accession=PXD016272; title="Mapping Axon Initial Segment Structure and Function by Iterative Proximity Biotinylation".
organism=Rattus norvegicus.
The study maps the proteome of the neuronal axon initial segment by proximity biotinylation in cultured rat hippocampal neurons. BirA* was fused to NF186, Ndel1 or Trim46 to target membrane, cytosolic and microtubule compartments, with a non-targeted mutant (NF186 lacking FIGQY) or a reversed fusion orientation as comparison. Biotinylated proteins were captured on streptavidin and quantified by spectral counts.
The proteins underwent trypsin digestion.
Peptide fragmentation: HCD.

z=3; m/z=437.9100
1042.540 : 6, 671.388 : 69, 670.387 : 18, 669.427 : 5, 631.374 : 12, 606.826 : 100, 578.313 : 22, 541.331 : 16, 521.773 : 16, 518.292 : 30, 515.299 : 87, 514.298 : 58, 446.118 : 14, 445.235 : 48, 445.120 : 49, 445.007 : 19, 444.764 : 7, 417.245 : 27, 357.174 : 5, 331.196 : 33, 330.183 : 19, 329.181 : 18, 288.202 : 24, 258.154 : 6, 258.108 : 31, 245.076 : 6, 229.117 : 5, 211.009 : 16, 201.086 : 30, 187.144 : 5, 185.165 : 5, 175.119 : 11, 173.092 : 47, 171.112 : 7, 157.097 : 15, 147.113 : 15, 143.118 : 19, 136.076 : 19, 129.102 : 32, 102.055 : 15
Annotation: immonium E at 102.055; a2 at 129.102; y1 at 147.113; b2 at 157.097; y3 at 331.196; y9++ at 521.773; y5 at 541.331; y10++ at 578.313; y11++ at 606.826; y6 at 669.427; y9 at 1042.540
Peptide candidates: {"VGLDEEKPLPSK": "99%"}
Elemental formula: C58H98N14O20; Backbone bonds with an ion: 7 of 11; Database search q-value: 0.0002; Source protein: Ankyrin 3 (Ank3, A0ABK0M8U1); Species: Rattus norvegicus; Measured neutral mass: 1310.708 Da